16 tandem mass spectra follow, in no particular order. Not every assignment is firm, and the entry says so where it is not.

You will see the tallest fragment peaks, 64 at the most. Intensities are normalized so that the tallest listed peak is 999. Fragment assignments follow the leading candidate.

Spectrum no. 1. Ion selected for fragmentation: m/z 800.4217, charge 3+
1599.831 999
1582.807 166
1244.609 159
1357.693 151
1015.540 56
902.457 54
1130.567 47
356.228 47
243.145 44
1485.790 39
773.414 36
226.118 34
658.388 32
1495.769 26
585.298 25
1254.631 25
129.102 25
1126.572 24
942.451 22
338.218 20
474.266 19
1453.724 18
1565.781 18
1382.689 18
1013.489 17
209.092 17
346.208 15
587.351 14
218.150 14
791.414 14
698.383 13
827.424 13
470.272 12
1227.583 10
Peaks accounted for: none made
Assignment: no peptide assigned

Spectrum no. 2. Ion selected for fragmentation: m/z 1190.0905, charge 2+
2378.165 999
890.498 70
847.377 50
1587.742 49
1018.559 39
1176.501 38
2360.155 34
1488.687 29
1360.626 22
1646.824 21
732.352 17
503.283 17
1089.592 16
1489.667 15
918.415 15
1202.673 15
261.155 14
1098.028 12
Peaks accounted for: y8 (890.498), b15 (1488.687), b16 (1587.742), prec (2378.165)
Assignment: GSNRSSLMDTADGVPVNSRVSTK picked at isotope +1
Certainty: 45%

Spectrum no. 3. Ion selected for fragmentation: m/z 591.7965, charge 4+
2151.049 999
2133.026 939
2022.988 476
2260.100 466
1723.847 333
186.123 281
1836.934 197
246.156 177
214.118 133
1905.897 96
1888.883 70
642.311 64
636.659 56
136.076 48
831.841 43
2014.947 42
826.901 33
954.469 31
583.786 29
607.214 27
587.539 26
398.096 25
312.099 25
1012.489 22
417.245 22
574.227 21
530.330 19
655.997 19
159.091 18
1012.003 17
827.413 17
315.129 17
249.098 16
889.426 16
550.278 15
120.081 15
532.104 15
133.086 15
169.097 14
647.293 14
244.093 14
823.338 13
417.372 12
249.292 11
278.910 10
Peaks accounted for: none made
Assignment: none found

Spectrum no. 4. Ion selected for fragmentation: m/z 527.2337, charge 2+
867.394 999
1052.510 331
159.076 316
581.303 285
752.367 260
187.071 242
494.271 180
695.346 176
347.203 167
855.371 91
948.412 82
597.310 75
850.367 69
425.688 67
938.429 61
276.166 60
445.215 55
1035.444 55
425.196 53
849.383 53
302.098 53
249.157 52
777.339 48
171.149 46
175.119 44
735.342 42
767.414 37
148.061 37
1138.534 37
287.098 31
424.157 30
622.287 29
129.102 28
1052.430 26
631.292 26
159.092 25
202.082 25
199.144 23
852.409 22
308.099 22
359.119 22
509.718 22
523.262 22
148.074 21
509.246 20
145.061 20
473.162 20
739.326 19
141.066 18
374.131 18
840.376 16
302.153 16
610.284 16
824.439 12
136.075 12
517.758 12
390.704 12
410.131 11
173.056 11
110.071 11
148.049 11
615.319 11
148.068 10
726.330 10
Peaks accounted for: internal N(+0.98)G-CO (145.061), a2 (159.076), internal N(+0.98)G (173.056), y1 (175.119), b2 (187.071), internal NS (202.082), y2 (276.166), internal N(+0.98)GN (287.098), b3 (302.098), y3 (347.203), b4 (359.119), internal N(+0.98)GNS (374.131), y8-H2O++ (425.196), y8-NH3++ (425.688), b5 (473.162), y4 (494.271), y5 (581.303), y6 (695.346), y7-NH3 (735.342), y7 (752.367), y8-H2O (849.383), y8-NH3 (850.367), y8 (867.394), y9 (938.429)
Assignment: DAN(+0.98)GNSFATR
Certainty: 99%

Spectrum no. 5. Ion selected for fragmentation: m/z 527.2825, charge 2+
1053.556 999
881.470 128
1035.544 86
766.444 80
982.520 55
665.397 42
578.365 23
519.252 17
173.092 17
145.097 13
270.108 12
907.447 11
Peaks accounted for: a2 (145.097), b2 (173.092), b3-H2O (270.108), y4 (578.365), y5 (665.397), y6 (766.444), y7 (881.470), b8 (907.447), y8 (982.520), prec (1053.556)
Assignment: ATDTSFK(+42.05)NK
Certainty: 85%

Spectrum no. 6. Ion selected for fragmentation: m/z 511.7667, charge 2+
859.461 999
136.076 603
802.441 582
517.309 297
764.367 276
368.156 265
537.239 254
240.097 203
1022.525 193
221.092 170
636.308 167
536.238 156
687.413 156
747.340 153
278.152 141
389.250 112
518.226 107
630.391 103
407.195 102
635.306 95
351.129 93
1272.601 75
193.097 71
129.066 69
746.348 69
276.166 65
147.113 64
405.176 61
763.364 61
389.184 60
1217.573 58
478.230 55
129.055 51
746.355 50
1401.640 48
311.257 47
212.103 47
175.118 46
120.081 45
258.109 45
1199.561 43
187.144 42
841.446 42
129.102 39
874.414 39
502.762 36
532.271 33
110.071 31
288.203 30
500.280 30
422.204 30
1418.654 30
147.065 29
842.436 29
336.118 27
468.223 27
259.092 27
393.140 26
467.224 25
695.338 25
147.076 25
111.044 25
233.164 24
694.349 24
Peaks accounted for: immonium Y (136.076), y1 (175.118), a2 (193.097), b2 (221.092), y2 (288.203), prec-H2O++ (502.762), b5-H2O (518.226), b5 (536.238), y7 (802.441), y8-H2O (841.446), y8-NH3 (842.436), y8 (859.461), prec (1022.525)
Assignment: YGSDLQAIR
Certainty: 30%
Alternative assignments: YGVEKDK(+27.99)R (prob. 5%)
The fragments do not clearly separate these candidates.

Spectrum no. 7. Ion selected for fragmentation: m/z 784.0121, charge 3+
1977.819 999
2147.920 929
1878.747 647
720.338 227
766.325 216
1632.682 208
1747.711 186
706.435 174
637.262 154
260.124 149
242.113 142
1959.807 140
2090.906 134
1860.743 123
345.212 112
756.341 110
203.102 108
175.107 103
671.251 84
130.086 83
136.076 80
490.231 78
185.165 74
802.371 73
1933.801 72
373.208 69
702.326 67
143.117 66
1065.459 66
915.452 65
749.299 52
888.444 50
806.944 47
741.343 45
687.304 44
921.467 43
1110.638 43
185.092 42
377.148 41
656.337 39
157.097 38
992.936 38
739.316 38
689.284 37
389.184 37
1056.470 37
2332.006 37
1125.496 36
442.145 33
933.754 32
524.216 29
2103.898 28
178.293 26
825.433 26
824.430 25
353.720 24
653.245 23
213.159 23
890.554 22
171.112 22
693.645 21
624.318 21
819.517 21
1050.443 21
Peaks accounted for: none made
Assignment: not identified

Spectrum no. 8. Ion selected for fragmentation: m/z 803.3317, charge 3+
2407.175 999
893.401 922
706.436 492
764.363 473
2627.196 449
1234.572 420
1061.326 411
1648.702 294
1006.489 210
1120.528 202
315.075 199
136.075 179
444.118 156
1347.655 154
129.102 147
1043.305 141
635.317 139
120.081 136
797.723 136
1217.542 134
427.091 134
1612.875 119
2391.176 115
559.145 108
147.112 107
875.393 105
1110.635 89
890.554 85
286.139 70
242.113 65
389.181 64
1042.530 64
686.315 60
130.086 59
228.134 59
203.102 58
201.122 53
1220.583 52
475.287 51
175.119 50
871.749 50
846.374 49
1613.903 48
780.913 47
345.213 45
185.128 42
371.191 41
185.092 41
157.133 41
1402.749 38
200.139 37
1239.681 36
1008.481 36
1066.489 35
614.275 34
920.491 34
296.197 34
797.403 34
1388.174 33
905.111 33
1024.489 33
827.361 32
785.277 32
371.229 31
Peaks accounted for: y1-H2O (129.102), y1-NH3 (130.086), y1 (147.112), internal LN-CO (200.139), internal LN (228.134), b3 (315.075), y3-NH3 (371.229), b4-NH3 (427.091), b4 (444.118), y4 (475.287), b5 (559.145), y5 (635.317), y6 (764.363), y7-H2O (875.393), y7 (893.401), y8 (1006.489), b9 (1061.326), y9 (1120.528), y10-NH3 (1217.542), y10 (1234.572), y11 (1347.655)
Assignment: C(+57.02)GN(-17.03)EDC(+57.02)ENVLNNLEEC(+57.02)SQIK
Certainty: 75%

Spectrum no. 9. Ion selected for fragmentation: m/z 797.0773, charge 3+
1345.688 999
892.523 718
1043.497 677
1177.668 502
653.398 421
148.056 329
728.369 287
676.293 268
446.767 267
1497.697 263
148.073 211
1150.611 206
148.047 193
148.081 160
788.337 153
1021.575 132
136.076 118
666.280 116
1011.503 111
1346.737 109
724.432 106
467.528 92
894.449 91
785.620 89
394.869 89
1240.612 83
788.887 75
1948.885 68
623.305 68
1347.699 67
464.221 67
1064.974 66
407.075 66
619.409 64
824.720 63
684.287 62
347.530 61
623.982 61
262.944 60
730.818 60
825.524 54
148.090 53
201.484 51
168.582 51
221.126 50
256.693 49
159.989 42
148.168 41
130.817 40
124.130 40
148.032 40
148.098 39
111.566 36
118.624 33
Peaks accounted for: y9++ (446.767), internal PVEEPA (623.305), y6 (653.398), y7 (724.432), b6 (728.369), b14-H2O++ (788.887), y9 (892.523), b8-H2O (894.449), y10 (1021.575), b9 (1043.497), y11 (1150.611), y13 (1346.737), b13 (1497.697)
Assignment: SREVQQPSMPVEEPAAPAQLPK
Certainty: 90%

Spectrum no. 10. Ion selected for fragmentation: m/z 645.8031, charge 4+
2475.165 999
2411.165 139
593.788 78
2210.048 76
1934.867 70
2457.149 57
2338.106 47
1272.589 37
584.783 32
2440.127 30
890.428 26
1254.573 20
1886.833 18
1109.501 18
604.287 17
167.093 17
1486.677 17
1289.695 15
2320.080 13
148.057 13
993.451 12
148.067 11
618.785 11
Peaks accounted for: none made
Assignment: unidentified

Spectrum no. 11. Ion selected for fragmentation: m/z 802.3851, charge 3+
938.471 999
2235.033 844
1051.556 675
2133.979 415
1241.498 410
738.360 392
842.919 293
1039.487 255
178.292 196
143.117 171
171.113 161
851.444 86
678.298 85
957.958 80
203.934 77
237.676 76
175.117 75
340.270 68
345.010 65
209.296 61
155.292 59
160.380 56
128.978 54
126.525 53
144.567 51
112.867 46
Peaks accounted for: a2 (143.117), b2 (171.113), y6 (738.360), y15++ (842.919), y7 (851.444), y8 (938.471), y9 (1051.556), b12 (1241.498), y19 (2133.979), y20 (2235.033)
Assignment: AVTGYNDPETGNIISLFQAMNK, carrying a sodium ion in place of a proton (+21.982 Da) at an undetermined site
Certainty: 40%

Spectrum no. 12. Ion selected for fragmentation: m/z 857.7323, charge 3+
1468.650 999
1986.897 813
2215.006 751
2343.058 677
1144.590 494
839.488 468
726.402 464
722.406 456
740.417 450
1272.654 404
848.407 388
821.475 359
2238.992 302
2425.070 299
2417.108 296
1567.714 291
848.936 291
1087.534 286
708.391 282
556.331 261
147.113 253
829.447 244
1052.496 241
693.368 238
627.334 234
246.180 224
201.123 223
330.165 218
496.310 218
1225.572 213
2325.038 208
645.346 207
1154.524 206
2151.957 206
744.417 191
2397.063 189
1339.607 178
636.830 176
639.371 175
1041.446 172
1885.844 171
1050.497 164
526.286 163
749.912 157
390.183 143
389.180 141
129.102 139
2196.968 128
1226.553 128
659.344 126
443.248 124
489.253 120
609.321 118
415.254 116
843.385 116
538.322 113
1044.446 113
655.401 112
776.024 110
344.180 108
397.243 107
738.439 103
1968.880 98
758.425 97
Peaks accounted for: y1-H2O (129.102), y1 (147.113), a2 (201.123), internal DIT (330.165), y18++ (1050.497), y16 (1885.844), y17-H2O (1968.880), y17 (1986.897), b19 (2151.957), y19 (2215.006), b20 (2238.992), y20-H2O (2325.038), y20 (2343.058), a21 (2397.063), b21 (2425.070)
Assignment: EVQDITSSEVETAEQRPTESWK, carrying a sodium ion in place of a proton (+21.982 Da) at an undetermined site
Certainty: 40%

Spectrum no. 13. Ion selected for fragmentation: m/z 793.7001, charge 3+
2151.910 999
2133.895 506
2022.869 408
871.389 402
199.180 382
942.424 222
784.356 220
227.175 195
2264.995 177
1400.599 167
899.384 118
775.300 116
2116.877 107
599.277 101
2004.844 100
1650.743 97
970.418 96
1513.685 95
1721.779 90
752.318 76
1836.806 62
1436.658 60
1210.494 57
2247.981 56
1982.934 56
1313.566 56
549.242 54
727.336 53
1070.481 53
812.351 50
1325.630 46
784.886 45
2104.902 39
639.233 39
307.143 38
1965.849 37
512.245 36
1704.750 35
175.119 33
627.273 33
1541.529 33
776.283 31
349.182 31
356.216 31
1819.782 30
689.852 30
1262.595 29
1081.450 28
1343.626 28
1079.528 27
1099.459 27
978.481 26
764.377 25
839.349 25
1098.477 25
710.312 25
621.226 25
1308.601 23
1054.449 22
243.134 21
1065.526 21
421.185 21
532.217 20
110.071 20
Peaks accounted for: immonium H (110.071), y1 (175.119), a2 (199.180), b2 (227.175), y3 (349.182), y4 (512.245), y5 (599.277), y6-NH3 (710.312), y6 (727.336), y7 (784.356), y8 (871.389)
Assignment: LLDGENIHSSSQHSSGQSYSSR picked at isotope +3
Certainty: 85%

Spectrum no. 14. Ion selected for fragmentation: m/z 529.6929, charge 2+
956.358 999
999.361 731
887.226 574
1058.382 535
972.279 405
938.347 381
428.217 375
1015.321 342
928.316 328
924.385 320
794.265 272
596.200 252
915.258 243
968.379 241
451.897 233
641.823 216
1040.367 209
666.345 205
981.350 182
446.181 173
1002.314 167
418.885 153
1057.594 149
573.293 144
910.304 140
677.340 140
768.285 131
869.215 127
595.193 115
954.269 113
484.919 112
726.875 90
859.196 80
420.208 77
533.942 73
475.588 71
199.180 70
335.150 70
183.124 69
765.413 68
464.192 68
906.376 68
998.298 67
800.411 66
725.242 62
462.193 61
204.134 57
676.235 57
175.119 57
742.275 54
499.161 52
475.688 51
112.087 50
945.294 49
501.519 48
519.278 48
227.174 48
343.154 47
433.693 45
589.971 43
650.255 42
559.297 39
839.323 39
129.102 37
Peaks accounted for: immonium R-NH3 (112.087), y1 (175.119), a2 (199.180), b2 (227.174), y2 (335.150), y3-H2O (446.181), y3 (464.192), b5 (595.193), y5 (650.255), y7 (945.294), prec (1058.382)
Assignment: LLEGEEC(+57.02)R plus an iron(III) ion in place of three protons (+52.911 Da), site not determined
Certainty: 40%

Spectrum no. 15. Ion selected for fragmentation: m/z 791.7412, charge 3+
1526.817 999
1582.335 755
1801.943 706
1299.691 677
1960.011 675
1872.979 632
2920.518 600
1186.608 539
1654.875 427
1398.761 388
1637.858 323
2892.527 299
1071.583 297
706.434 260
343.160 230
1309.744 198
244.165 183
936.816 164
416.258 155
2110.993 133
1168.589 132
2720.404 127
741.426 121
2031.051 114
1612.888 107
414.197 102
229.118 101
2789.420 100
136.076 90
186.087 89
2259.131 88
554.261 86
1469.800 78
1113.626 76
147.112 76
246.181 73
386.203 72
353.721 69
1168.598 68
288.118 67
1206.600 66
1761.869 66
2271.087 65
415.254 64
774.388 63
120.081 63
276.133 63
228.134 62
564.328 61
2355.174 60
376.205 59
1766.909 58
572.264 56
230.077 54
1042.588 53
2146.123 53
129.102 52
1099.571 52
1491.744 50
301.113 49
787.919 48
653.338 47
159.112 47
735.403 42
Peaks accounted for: immonium F (120.081), y1-H2O (129.102), immonium Y (136.076), y1 (147.112), internal NA (186.087), internal GAV (228.134), b2 (229.118), internal DN (230.077), y2 (246.181), internal FQ (276.133), internal DNA (301.113), b3 (343.160), a4 (386.203), b4 (414.197), b6-H2O (554.261), b6 (572.264), y13++ (735.403), y9 (1071.583), y10-H2O (1168.598), y10 (1186.608), y11 (1299.691), y12 (1398.761), y13 (1469.800), y14 (1526.817), y15-NH3 (1637.858), y15 (1654.875), y16 (1801.943), y17 (1872.979), y18 (1960.011), y19 (2031.051), b20-NH3 (2110.993)
Assignment: LDNASAFQGAVIS(+27.99)PHYDSLLVK
Certainty: 75%
Alternative assignments: LDNASAFQGAVISPHYDS(+27.99)LLVK (prob. 10%)
These differ only in where the modification sits.

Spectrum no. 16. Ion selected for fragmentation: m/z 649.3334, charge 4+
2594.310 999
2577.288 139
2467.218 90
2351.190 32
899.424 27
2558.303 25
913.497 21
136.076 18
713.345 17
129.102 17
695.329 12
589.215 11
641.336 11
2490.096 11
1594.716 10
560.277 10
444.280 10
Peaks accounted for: none made
Assignment: unassigned

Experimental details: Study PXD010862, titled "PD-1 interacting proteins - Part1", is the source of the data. Organism of origin: Mus musculus. Protease: trypsin. MS/MS acquired on Orbitrap Fusion Lumos. Fragment peaks have been charge-reduced to 1+ wherever their charge could be determined.